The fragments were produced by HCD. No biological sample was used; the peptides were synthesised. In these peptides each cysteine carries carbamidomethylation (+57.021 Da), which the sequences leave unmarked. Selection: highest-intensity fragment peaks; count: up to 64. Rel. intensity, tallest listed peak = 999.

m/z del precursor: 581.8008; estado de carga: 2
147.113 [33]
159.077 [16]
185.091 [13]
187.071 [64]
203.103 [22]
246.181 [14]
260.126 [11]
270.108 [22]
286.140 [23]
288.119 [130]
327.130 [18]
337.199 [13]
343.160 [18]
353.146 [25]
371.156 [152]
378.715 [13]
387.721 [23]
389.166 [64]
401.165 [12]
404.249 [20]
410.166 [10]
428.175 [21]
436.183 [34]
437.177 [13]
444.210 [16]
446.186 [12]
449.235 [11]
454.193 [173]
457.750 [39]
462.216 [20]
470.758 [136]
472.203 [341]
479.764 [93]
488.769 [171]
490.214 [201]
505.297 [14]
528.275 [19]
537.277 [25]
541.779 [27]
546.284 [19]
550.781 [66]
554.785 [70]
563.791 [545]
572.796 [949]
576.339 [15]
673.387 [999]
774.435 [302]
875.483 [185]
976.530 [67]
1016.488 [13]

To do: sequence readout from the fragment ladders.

The precursor m/z of 581.8008 at charge 2+ translates to a neutral mass of 1161.587 Da.

y ions: C-terminus first, starting mass water plus a proton (19.018):
y1 147.113: +128.095 = K
y2 246.181: +99.068 = V
y4 404.249: +158.068 = a gap that may be A + S, or G + T (this step gives no order)
y5 505.297: +101.048 = T
y6 576.339: +71.042 = A
y7 673.387: +97.048 = P
y8 774.435: +101.048 = T
y9 875.483: +101.048 = T
y10 976.530: +101.047 = T
From the end of the y ladder to the whole peptide (MH+): 186.06 = a gap that may be W, or A + D, or E + G (this step gives no order)

The b series goes from the N-terminus, and its starting value is a proton (1.007):
b 187.071: +186.064 = a gap that may be W, or A + D, or E + G (this step gives no order)
b 288.119: +101.048 = T
b 389.166: +101.047 = T
b 490.214: +101.048 = T
b 1016.488: +526.274 = a gap of unknown composition
The whole peptide (MH+ - H2O) lies 128.10 above the last b ion, matching K

These singly charged ions give only part of the sequence: [gap 186.064]TTTPAT[gap 158.068]VK.

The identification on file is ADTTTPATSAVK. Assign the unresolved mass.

AD weighs 186.064, for the gap of 186.064.
SA weighs 158.069, for the gap of 158.068.
Its calculated mass is 1161.588 Da, and the precursor gives 1161.587.

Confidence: 99%
Labelled peaks: y(1) (147.113), a(2) (159.077), int(TT-H2O) (185.091), b(2) (187.071), int(TT) (203.103), y(2) (246.181), a(3) (260.126), b(3)-H2O (270.108), b(3) (288.119), y(7) 2+ (337.199), b(4)-H2O (371.156), y(8)-H2O 2+ (378.715), y(8) 2+ (387.721), b(4) (389.166), y(4) (404.249), a(5) (462.216), b(5)-H2O (472.203), y(10)-H2O 2+ (479.764), y(10) 2+ (488.769), b(5) (490.214), y(5) (505.297), y(11)-H2O 2+ (537.277), y(11) 2+ (546.284), parent-H2O 2+ (572.796), y(6) (576.339), y(7) (673.387), y(8) (774.435), y(9) (875.483), y(10) (976.530), b(11) (1016.488)